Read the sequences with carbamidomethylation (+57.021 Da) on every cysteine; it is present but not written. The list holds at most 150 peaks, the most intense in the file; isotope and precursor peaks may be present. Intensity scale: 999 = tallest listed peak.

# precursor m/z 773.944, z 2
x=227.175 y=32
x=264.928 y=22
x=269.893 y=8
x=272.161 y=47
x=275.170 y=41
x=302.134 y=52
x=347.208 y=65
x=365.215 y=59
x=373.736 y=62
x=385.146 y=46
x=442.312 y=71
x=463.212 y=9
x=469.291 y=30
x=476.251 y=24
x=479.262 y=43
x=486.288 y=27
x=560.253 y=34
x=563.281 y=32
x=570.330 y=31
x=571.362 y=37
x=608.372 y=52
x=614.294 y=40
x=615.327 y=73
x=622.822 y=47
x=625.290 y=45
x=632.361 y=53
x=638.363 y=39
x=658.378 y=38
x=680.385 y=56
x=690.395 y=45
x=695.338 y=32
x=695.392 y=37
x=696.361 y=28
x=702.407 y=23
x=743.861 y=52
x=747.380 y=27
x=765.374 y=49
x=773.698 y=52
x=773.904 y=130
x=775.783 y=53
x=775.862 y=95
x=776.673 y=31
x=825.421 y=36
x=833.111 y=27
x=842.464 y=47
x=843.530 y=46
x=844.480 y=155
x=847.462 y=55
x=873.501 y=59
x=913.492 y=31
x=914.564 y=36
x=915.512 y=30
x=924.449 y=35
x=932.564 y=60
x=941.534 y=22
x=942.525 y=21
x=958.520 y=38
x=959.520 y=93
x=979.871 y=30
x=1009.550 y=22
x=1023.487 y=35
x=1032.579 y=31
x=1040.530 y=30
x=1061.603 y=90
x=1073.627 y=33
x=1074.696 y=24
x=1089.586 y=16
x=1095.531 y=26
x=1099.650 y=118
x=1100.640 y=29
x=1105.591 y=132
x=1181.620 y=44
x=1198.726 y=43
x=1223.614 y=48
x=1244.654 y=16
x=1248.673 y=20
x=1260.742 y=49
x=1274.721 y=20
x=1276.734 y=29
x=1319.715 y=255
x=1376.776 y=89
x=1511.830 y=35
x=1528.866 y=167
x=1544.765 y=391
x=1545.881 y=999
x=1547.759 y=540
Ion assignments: 272.161: b_3+, 275.170: y_2+, 486.288: b_4+, 615.327: b_5+, 638.363: y_10++, 680.385: y_11-NH3++, 825.421: b_7-NH3+, 842.464: b_7+, 915.512: y_8-NH3+, 932.564: y_8+, 941.534: b_8+, 1061.603: y_9+, 1376.776: y_11+
Top hit: GLTK[+86.0368]ENLVFLAQK
Probability correct: 40%
Other possibilities: none of these (prob. 60%)
Measured neutral mass: 1545.873 Da

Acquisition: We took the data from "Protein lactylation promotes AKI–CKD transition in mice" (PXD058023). Sample source (organism): Mus musculus. Sample details: material: kidney. The protein sample was treated with trypsin for digestion. Instrument: timsTOF Pro. Fragments with a clear isotope pattern were recalculated as singly charged ions.